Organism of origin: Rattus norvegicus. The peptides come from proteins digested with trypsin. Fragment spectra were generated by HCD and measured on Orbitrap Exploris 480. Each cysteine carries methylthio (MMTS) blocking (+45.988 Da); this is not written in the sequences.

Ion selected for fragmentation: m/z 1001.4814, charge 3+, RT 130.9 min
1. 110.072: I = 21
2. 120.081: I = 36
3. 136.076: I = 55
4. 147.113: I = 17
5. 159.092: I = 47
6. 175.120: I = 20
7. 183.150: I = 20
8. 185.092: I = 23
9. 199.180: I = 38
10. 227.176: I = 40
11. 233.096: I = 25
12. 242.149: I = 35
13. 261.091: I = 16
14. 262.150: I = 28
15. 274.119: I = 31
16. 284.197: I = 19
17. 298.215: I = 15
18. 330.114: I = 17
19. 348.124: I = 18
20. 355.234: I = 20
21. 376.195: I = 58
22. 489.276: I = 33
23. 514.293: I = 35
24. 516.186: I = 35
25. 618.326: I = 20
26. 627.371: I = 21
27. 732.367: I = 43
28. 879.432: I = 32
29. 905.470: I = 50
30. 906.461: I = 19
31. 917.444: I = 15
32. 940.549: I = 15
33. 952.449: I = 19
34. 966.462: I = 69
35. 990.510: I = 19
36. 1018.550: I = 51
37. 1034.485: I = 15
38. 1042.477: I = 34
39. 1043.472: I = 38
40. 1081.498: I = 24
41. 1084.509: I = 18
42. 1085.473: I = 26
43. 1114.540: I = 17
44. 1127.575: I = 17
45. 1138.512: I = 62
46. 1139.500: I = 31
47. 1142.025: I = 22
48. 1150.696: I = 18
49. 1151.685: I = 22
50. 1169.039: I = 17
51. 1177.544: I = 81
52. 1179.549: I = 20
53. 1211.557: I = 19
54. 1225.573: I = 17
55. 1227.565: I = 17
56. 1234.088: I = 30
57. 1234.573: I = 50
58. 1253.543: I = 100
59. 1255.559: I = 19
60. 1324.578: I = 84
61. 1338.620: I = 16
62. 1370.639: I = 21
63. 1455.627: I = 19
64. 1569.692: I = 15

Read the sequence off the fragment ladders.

Precursor record: m/z 1001.4814 | charge 3+ | neutral mass 3001.422 Da.

The y series goes from the C-terminus, and its starting value is water plus a proton (19.018):
y1 175.120: +156.102 = R
y2 262.150: +87.030 = S
y3 376.195: +114.045 = N
y4 489.276: +113.081 = L/I
y5 618.326: +129.050 = E
y6 732.367: +114.041 = N
y7 879.432: +147.065 = F
y8 966.462: +87.030 = S
y9 1081.498: +115.036 = D
y10 1138.512: +57.014 = G
y11 1253.543: +115.031 = D
y12 1324.578: +71.035 = A
y13 1455.627: +131.049 = M
From the end of the y ladder to the whole peptide (MH+): 1546.80 = unidentified residues

b ladder (N-terminus first), start = proton (1.007):
b2 227.176: +226.169 = tentatively L/I + L/I
b3 298.215: +71.039 = A
b5 514.293: +216.078 = a mass that would fit D + T, or E + S
b6 627.371: +113.078 = L/I
b8 905.470: +278.099 = a mass that would fit D + Y, or F + M
b9 1018.550: +113.080 = L/I

Across the two ladders, b 1018.550 to the complement of y 1455.627: 529.26 = unidentified residues

Combined: {226.169}A{216.078}L{278.099}L{529.26}MADGDSFNELNSR. These steps give only the mass of each gap. L = Leu or Ile.

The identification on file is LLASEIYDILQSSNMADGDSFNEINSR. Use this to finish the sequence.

The gap of 226.169 is LL, calculated 226.168.
The gap of 216.078 is SE, calculated 216.075.
The gap of 278.099 is YD, calculated 278.090.
The gap of 529.26 is LQSSN, calculated 529.250.
Whole peptide: calculated 3001.397 Da, measured 3001.422.

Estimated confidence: 99%
What each peak is: y11 1253.543; y12 1324.578; y8 966.462; y10 1138.512; y3 376.195; imm(Y) 136.076; b9 1018.550; b8 905.470; y6 732.367; b2 227.176; a2 199.180; imm(F) 120.081; b5 514.293; int LQ 242.149; y4 489.276; y7 879.432; y2 262.150; y9 1081.498; b6 627.371; int ILQ 355.234; y5 618.326; y1 175.120; y13 1455.627; b3 298.215